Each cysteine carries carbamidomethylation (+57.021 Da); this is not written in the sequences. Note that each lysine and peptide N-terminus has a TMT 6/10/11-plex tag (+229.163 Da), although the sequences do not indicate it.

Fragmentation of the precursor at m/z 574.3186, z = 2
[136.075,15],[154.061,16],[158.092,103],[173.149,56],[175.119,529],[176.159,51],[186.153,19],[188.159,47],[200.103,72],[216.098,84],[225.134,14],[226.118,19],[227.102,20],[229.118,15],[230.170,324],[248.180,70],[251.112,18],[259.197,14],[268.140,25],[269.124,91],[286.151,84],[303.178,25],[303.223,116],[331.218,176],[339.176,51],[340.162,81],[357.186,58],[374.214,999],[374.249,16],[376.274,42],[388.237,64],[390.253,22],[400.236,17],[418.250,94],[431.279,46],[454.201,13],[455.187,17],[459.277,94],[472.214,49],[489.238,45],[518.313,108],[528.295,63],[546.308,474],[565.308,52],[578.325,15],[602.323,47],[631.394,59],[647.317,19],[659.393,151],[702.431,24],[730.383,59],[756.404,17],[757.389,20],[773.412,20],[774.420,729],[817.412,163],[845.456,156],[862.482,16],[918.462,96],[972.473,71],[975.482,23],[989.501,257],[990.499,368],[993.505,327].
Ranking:
1) TSQIDAQR 0.99
PTMs: only the fixed ones
Molecular formula: C44[13C]4H83N14[15N]O17
Calculated mass: 1146.6196 Da
Share of listed intensity explained: 70%
Protein: THO complex subunit 4 (ALYREF, Q86V81)
Protein positions: 182-189
Organism: Homo sapiens
Specificity: one end was not made by the enzyme
Marked peaks:
[136.075,15] (none),[154.061,16] (none),[158.092,103] (y1-17),[173.149,56] (none),[175.119,529] (y1),[176.159,51] (none),[186.153,19] (none),[188.159,47] (none),[200.103,72] (int(AQ)),[216.098,84] (int(SQ)),[225.134,14] (none),[226.118,19] (none),[227.102,20] (none),[229.118,15] (int(ID)),[230.170,324] (cleaved tag),[248.180,70] (none),[251.112,18] (none),[259.197,14] (none),[268.140,25] (none),[269.124,91] (none),[286.151,84] (y2-17),[303.178,25] (y2),[303.223,116] (a1),[331.218,176] (b1),[339.176,51] (none),[340.162,81] (none),[357.186,58] (y3-17),[374.214,999] (y3),[374.249,16] (none),[376.274,42] (none),[388.237,64] (none),[390.253,22] (a2),[400.236,17] (b2-18),[418.250,94] (b2),[431.279,46] (none),[454.201,13] (none),[455.187,17] (none),[459.277,94] (none),[472.214,49] (y4-17),[489.238,45] (y4),[518.313,108] (a3),[528.295,63] (b3-18),[546.308,474] (b3),[565.308,52] (p-18^2),[578.325,15] (none),[602.323,47] (y5),[631.394,59] (a4),[647.317,19] (none),[659.393,151] (b4),[702.431,24] (none),[730.383,59] (y6),[756.404,17] (b5-18),[757.389,20] (b5-17),[773.412,20] (none),[774.420,729] (b5),[817.412,163] (y7),[845.456,156] (b6),[862.482,16] (none),[918.462,96] (none),[972.473,71] (none),[975.482,23] (none),[989.501,257] (none),[990.499,368] (none),[993.505,327] (none).

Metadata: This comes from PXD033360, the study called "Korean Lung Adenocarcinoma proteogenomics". The sample was prepared from Homo sapiens. Experimental condition: material: lung tissue; clinical group: never-smoker lung adenocarcinoma without EGFR or ALK alteration; extract: tryptic peptides, high-pH reversed-phase fraction, global proteome; fraction: 20. Proteins were proteolysed with trypsin. MS instrument: Q Exactive | fragmentation: HCD.